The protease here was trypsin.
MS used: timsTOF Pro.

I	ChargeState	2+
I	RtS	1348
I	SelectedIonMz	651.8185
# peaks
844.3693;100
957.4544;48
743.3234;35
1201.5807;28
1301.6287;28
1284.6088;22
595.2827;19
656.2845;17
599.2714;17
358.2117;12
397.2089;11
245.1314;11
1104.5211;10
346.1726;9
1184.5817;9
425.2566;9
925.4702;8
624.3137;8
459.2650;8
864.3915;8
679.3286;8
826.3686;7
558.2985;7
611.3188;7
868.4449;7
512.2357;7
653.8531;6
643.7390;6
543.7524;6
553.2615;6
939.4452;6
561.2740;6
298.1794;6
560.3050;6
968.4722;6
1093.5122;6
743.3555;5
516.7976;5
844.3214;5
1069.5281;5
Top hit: TPFLTSGSDYSK
Confidence: very strong
Modifications: none; Error: +6.5 ppm; Intensity explained: 61%; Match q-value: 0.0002
Marked peaks:
346.1726: b3
358.2117: int PFL
397.2089: y3
459.2650: b4
512.2357: y4
543.7524: y10-H2O^2+
560.3050: b5
599.2714: y5
656.2845: y6
743.3234: y7
826.3686: y8-H2O
844.3693: y8
939.4452: y9-H2O
957.4544: y9
1104.5211: y10
1201.5807: y11